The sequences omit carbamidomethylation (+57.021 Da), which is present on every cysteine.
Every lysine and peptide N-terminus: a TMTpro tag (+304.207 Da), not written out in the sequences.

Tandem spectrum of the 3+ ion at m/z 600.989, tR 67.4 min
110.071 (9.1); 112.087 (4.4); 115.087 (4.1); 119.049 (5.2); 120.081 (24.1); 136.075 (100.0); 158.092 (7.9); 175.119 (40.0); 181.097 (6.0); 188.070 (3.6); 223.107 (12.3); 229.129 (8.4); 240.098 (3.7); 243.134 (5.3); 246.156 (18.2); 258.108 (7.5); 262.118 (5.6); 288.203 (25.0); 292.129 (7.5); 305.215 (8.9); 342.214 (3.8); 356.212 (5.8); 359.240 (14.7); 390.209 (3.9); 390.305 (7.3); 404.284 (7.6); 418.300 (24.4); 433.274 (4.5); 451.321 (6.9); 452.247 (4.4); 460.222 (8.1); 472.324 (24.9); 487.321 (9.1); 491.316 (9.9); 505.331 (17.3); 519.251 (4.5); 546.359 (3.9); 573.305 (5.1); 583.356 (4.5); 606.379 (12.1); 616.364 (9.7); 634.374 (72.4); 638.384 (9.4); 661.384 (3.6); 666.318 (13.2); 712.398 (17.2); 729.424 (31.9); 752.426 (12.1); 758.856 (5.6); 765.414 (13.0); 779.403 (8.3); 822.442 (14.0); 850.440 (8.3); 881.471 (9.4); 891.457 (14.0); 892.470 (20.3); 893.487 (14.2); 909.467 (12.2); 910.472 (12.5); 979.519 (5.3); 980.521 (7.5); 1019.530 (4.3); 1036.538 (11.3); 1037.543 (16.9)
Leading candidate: ISEMGSYQELLAR [almost certain, 99%]
Molecular formula: C72[13C]7H130N18[15N]2O25S; Monoisotopic mass: 1799.9412 Da; Cleavages seen: 11 of 12; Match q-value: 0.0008; Measured neutral mass: 1799.945 Da; Stretches of unproven order: Q8-E9
Fragment matches:
110.071 (9.1) (?); 112.087 (4.4) (immonium R-NH3); 115.087 (4.1) (?); 119.049 (5.2) (?); 120.081 (24.1) (?); 136.075 (100.0) (immonium Y); 158.092 (7.9) (y1-NH3); 175.119 (40.0) (y1); 181.097 (6.0) (?); 188.070 (3.6) (?); 223.107 (12.3) (?); 229.129 (8.4) (y2-NH3); 240.098 (3.7) (int QE-H2O); 243.134 (5.3) (int EL); 246.156 (18.2) (y2); 258.108 (7.5) (int QE); 262.118 (5.6) (?); 288.203 (25.0) (?); 292.129 (7.5) (int YQ); 305.215 (8.9) (whole tag); 342.214 (3.8) (y3-NH3); 356.212 (5.8) (y6-H2O^2); 359.240 (14.7) (y3); 390.209 (3.9) (?); 390.305 (7.3) (a1); 404.284 (7.6) (?); 418.300 (24.4) (b1); 433.274 (4.5) (?); 451.321 (6.9) (?); 452.247 (4.4) (?); 460.222 (8.1) (?); 472.324 (24.9) (y4); 487.321 (9.1) (b2-H2O); 491.316 (9.9) (?); 505.331 (17.3) (b2); 519.251 (4.5) (?); 546.359 (3.9) (?); 573.305 (5.1) (?); 583.356 (4.5) (y5-H2O); 606.379 (12.1) (a3); 616.364 (9.7) (b3-H2O); 634.374 (72.4) (b3); 638.384 (9.4) (?); 661.384 (3.6) (?); 666.318 (13.2) (?); 712.398 (17.2) (y6-NH3); 729.424 (31.9) (y6); 752.426 (12.1) (?); 758.856 (5.6) (?); 765.414 (13.0) (b4); 779.403 (8.3) (?); 822.442 (14.0) (b5); 850.440 (8.3) (?); 881.471 (9.4) (a6); 891.457 (14.0) (b6-H2O); 892.470 (20.3) (?); 893.487 (14.2) (?); 909.467 (12.2) (b6); 910.472 (12.5) (b6 iso1); 979.519 (5.3) (y8); 980.521 (7.5) (?); 1019.530 (4.3) (?); 1036.538 (11.3) (y9); 1037.543 (16.9) (?)

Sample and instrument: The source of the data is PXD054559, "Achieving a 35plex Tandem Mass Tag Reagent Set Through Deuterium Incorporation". In terms of species, the sample is from Homo sapiens. Conditions of this sample: material: cells. Protease used: trypsin. The fragmentation method was HCD.